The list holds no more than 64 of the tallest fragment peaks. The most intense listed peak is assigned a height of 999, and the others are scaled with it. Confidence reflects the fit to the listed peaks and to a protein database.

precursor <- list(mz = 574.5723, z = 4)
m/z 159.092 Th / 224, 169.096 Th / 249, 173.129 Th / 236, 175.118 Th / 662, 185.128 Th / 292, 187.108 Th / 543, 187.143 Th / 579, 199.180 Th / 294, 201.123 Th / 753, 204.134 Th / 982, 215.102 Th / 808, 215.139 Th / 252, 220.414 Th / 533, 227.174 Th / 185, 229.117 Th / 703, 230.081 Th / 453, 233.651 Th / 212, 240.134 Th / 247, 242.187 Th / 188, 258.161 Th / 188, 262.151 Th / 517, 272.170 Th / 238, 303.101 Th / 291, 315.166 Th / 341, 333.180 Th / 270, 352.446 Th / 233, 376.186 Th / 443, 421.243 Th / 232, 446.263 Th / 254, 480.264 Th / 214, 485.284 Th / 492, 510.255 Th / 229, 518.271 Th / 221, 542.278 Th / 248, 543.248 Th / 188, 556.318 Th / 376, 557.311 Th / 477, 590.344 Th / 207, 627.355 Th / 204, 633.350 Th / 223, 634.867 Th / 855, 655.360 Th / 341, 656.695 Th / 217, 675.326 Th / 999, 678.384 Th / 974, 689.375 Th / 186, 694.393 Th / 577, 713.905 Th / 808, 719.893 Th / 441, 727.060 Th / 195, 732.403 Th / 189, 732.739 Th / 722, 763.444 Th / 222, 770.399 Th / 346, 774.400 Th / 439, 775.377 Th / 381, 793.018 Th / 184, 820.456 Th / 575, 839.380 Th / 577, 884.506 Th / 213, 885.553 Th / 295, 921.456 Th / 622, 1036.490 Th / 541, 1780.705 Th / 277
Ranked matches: {"VDLAEKNVASPSRIQQIIEGK": "secure, 99%"}
Modifications: none; Elemental formula: C99H171N29O33; Calculated mass: 2294.2594 Da; Precursor error: +0.3 ppm; Protein match: Dynamin-like GTPase OPA1, mitochondrial (OPA1, O60313); Measured neutral mass: 2294.260 Da; Stretches of unproven order: A4-E5, P11-I17, G20-K21
Identified fragments: 187.108 -> a2 | 204.134 -> y2 | 215.102 -> b2 | 315.166 -> y3-H2O | 333.180 -> y3 | 446.263 -> y4 | 485.284 -> internal-SRIQ | 510.255 -> b5-H2O | 634.867 -> y11++ | 656.695 -> y18+++ | 678.384 -> y12++ | 694.393 -> y19+++ | 713.905 -> y13++ | 732.403 -> b14-NH3++ | 732.739 -> y20+++ | 763.444 -> y14++ | 770.399 -> b7 | 820.456 -> y15++ | 884.506 -> y16++
Apparently also in the isolation window: IDFVGELNDK (2+, m/z 575.29): 229.117 -> b2 | 376.186 -> b3 | 675.326 -> y6 | 774.400 -> b7 | 1036.490 -> y9

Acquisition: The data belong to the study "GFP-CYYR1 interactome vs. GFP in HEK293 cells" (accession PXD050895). Sample: Homo sapiens. Digest: trypsin. Instrument and fragmentation method: Q Exactive HF-X, HCD.